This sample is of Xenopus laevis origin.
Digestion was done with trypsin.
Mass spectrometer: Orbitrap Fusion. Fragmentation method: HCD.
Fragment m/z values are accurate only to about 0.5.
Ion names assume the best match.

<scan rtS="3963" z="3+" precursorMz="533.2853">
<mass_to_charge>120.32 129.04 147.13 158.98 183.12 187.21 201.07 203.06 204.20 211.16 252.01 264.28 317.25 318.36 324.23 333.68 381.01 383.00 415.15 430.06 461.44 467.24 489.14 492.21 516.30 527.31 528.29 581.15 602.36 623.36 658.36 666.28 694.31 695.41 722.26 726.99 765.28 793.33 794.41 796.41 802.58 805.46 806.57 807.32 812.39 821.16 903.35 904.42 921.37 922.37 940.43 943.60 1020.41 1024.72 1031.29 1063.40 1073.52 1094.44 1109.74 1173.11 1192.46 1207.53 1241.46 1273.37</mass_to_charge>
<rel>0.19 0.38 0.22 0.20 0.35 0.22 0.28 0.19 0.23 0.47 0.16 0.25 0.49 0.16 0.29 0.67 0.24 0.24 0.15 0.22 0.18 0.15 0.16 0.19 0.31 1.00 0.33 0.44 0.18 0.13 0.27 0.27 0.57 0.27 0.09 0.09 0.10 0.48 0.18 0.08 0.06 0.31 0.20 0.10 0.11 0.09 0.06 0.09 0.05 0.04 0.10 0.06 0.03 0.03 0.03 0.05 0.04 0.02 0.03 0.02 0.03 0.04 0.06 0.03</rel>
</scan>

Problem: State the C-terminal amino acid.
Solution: It is lysine (K).

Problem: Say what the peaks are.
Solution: [(129.04, "y1-H2O+"), (147.13, "y1+"), (183.12, "b2-H2O+"), (201.07, "b2+"), (204.20, "y2+"), (264.28, "y5++"), (317.25, "y3+"), (467.24, "b4+"), (527.31, "y5+"), (528.29, "y5+ isotope"), (581.15, "b5+"), (658.36, "y6+"), (666.28, "a6+"), (694.31, "b6+"), (695.41, "b6+ isotope"), (793.33, "b7+"), (794.41, "b7+ isotope"), (805.46, "y7+"), (806.57, "y7+ isotope"), (904.42, "y8+"), (940.43, "b8+")]

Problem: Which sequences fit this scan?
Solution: AEEHNIVFMPLIGK (prob. 99%)